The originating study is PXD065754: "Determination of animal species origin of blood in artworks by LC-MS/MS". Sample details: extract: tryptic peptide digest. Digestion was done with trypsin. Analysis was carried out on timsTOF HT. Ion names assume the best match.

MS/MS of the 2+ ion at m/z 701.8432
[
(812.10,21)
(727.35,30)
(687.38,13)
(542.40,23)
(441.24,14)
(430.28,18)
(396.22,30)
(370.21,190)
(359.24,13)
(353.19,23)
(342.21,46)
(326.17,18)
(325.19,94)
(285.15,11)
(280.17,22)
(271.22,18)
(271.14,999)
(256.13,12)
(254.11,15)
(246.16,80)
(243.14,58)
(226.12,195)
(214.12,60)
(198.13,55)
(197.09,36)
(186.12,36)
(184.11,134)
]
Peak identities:
  246.16 y2 +AR
  359.24 y3 +L
  430.28 y4 +A
  687.38 y7 +GAE
  271.14 b2 +(+57.02)-VN
  370.21 b3 +V
  441.24 b4 +A
  254.11 b2-NH3
  353.19 b3-NH3
  243.14 a2
  342.21 a3
  186.12 int(NV-CO)
  214.12 int(NV)
  285.15 int(NVA)
Likeliest peptide: (+57.02)-VNVADC(+57.02)GAEALAR
Match probability: 70%
Neutral mass: 1401.672 Da